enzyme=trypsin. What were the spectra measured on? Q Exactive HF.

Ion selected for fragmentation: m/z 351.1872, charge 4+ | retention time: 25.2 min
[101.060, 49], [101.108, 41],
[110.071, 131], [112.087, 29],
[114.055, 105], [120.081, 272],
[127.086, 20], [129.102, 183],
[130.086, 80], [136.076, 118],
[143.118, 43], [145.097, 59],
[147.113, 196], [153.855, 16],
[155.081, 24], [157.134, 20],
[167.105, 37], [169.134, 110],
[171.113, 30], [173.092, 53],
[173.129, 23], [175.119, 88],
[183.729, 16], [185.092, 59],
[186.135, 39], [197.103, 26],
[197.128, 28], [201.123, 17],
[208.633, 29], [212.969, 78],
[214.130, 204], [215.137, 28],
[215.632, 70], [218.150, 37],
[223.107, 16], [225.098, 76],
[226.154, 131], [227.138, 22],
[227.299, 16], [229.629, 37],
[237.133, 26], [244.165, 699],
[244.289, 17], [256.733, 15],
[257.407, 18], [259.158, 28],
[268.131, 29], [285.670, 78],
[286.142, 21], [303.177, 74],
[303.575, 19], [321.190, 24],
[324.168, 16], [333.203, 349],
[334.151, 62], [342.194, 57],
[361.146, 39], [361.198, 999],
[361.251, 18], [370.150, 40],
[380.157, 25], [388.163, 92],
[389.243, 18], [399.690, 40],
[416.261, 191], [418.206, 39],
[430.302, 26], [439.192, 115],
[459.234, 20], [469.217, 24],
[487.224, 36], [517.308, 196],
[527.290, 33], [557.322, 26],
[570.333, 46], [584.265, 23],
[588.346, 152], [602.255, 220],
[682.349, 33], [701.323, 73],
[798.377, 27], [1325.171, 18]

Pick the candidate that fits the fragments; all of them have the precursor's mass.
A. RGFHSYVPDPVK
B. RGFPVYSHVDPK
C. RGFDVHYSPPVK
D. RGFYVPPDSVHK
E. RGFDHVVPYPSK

Selected: B, RGFPVYSHVDPK.

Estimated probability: 0.99
Assignments: 147.113 [y1], 244.165 [y2], 682.349 [y6], 214.130 [b2], 361.198 [b3], 229.629 [b4++], 557.322 [b5], 129.102 [y1-H2O], 130.086 [y1-NH3], 226.154 [y2-H2O], 227.138 [y2-NH3], 197.103 [b2-NH3], 186.135 [a2], 333.203 [a3], 169.134 [internal-PV-CO], 197.128 [internal-PV], 225.098 [internal-SH], 237.133 [internal-HV], 324.168 [internal-SHV], 370.150 [internal-YSH-H2O], 388.163 [internal-YSH], 439.192 [internal-SHVD], 101.108 [K immonium], 110.071 [H immonium], 112.087 [R-NH3 immonium], 120.081 [F immonium], 136.076 [Y immonium]